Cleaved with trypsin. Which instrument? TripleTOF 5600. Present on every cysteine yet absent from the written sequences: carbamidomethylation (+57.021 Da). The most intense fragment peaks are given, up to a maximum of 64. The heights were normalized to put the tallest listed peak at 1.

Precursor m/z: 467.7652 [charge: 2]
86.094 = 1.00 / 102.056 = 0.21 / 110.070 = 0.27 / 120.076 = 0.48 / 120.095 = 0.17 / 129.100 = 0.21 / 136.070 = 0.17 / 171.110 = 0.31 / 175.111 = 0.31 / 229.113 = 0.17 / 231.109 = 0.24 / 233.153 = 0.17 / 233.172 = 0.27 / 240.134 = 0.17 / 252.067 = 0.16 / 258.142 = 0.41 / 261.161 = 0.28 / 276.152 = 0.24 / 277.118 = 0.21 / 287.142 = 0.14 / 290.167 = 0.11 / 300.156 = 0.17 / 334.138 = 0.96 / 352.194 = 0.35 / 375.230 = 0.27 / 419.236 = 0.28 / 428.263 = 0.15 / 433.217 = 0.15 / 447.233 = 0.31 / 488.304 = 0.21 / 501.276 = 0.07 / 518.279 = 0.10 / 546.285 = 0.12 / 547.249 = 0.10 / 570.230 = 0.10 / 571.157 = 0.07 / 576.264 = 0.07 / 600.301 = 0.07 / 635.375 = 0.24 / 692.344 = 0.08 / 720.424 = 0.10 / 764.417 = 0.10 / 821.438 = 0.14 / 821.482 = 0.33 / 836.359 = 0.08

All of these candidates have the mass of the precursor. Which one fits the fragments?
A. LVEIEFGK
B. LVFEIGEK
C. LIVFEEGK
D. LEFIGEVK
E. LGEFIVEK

Candidate E.

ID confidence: very high, 99%
Annotated peaks:
86.09  immonium L/I
334.14  internal GEF
258.14  y2-H2O
171.11  b2
447.23  b4
375.23  y3
276.15  y2
635.38  y5
488.30  y4
102.06  immonium E
300.16  b3
821.44  y7
764.42  y6